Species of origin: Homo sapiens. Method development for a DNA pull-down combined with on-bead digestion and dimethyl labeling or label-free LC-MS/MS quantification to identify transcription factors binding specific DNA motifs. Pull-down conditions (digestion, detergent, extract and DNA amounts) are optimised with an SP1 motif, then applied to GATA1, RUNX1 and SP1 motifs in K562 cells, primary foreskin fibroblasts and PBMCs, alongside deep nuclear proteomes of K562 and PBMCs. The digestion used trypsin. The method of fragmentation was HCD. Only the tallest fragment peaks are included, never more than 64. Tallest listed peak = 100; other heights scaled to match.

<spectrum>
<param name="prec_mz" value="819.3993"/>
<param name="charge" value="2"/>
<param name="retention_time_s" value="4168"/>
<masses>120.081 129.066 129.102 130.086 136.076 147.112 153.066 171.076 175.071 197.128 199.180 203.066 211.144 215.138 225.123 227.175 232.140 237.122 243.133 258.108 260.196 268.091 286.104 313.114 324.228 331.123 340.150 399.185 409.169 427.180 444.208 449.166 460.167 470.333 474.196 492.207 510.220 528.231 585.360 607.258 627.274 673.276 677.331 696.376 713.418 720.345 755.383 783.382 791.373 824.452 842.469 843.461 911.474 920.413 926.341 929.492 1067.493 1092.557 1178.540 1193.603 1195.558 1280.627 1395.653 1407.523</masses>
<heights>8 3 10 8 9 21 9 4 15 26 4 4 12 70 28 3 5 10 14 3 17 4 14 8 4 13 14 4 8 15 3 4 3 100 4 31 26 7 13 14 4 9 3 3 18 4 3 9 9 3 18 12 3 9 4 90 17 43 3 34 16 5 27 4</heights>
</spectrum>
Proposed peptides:
#1 ELN[Deamidated]STYSEQDPLLK | 99%
Mods: deamidation on N3
Chemical formula: C71H112N16O28
Calculated mass: 1636.7832 Da
Precursor mass error: +0.5 ppm
Bonds covered: 11 of 13
Source protein: Small subunit processome component 20 homolog (UTP20, O75691)
Protein positions: 2677-2690
Organism: Homo sapiens
Interpreted peaks: 470.33 [y4], 929.49 [y8], 215.14 [a2], 1092.56 [y9], 1193.60 [y10], 225.12 [b2-H2O], 1395.65 [y12], 147.11 [y1], 713.42 [y6], 842.47 [y7], 260.20 [y2], 427.18 [b4-H2O], 340.15 [b3-H2O], 243.13 [b2], 585.36 [y5], 211.14 [int(PL)], 129.10 [y1-H2O], 136.08 [immonium Y], 130.09 [y1-NH3], 528.23 [b5-H2O], 1280.63 [y11], 324.23 [int(PLL)], 199.18 [int(LL-CO)], 227.18 [int(LL)], 824.45 [y7-H2O], 258.11 [int(EQ)], 911.47 [y8-H2O], 460.17 [int(SEQD)]
Likely co-fragmented peptide: DSQLQFEAISDEEK, 2+, precursor 819.88. Ions: 203.07 [b2], 331.12 [b3], 444.21 [b4], 607.26 [y5], 791.37 [y7], 920.41 [y8], 1067.49 [y9]